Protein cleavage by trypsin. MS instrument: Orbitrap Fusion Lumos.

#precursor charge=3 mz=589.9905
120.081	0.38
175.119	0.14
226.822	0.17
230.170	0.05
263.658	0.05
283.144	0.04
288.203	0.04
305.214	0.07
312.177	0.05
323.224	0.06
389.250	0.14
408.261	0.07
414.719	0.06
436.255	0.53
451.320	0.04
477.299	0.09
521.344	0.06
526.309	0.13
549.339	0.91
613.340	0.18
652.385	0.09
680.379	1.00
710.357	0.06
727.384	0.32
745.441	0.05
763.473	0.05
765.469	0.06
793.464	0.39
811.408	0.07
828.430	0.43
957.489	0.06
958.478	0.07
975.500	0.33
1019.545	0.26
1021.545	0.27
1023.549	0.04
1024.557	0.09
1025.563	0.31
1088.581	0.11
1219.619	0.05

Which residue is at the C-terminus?
Arginine, symbol R.

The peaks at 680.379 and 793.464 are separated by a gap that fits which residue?
Measured gap 113.085 versus residue mass 113.084: a match to leucine or isoleucine (L/I).

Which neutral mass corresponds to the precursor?
1766.950 Da, which is the difference m/z − 1.00728 multiplied by 3.

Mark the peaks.
120.081,F immonium
175.119,y1
263.658,y4^2
288.203,y2
305.214,intact tag
389.250,y3
408.261,a1
414.719,y7^2
436.255,b1
521.344,a2
526.309,y4
549.339,b2
613.340,y5
652.385,a3
680.379,b3
710.357,y6-NH3
727.384,y6
765.469,a4
793.464,b4
811.408,y7-NH3
828.430,y7
957.489,y8-H2O
958.478,y8-NH3
975.500,y8
1088.581,y9
1219.619,y10

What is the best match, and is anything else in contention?
[+304.2071]-MIMLFTNSHTIR
Confidence: secure